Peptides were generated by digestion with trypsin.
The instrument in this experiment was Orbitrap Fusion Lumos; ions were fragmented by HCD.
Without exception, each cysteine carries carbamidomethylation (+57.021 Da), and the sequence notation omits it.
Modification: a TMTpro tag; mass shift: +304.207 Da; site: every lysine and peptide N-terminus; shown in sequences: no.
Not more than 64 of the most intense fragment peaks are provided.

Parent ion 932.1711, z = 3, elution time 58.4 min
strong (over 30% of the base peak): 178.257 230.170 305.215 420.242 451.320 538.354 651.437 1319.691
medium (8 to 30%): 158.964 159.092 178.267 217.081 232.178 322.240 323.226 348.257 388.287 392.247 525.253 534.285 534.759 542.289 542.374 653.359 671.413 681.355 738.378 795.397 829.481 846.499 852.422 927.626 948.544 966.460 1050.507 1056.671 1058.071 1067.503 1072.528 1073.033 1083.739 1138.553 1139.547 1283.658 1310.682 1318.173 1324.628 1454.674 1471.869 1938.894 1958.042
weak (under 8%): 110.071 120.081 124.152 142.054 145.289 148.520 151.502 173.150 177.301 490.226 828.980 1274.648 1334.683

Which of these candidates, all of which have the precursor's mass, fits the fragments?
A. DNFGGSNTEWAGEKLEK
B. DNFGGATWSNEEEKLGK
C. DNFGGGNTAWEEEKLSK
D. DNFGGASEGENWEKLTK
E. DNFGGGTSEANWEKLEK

Answer: C

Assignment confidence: 0.99
Peak assignments: 451.320 [y1 +K], 538.354 [y2 +S], 651.437 [y3 +L], 1083.739 [y4 +K], 542.374 [y4++], 671.413 [y6++ +EE], 828.980 [y8++ +WE], 420.242 [b1 +D], 534.285 [b2 +N], 681.355 [b3 +F], 738.378 [b4 +G], 795.397 [b5 +G], 852.422 [b6 +G], 966.460 [b7 +N], 1067.503 [b8 +T], 1138.553 [b9 +A], 1324.628 [b10 +W], 1072.528 [b14++], 392.247 [a1], 653.359 [a3], 120.081 [imm. F], 159.092 [imm. W], 305.215 [tag ion], 829.481 [y8++ isotope], 1139.547 [b9 isotope]